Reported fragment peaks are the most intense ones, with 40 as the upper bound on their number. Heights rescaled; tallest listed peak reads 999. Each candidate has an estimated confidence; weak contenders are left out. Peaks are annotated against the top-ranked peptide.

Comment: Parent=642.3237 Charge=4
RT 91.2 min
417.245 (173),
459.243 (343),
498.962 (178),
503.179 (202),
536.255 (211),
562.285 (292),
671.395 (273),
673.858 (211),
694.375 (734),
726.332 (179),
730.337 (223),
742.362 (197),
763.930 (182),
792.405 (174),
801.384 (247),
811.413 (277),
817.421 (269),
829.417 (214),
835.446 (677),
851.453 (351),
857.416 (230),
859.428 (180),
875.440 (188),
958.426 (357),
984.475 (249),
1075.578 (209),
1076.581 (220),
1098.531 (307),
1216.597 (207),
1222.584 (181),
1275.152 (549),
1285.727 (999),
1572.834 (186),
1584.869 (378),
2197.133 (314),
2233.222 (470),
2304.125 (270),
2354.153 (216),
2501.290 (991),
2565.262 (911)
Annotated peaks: y3 (459.24), y5 (671.40), y10 (1216.60), b7 (829.42), b10 (1222.58), y13-H2O (1572.83), b8-H2O (958.43)
Top candidate: REDIVDTM[+15.9949]VFKPSDVM[+15.9949]LVHFR, fairly high
Modified residues: oxidation on M8 and oxidation on M16
Explained intensity: 13%
Cleavages seen: 5 of 20
Measured neutral mass: 2565.266 Da

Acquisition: Sample organism: Homo sapiens. Experimental condition: material: esophageal biopsy. The enzyme used for digestion was trypsin. Acquisition was done on timsTOF Pro 2.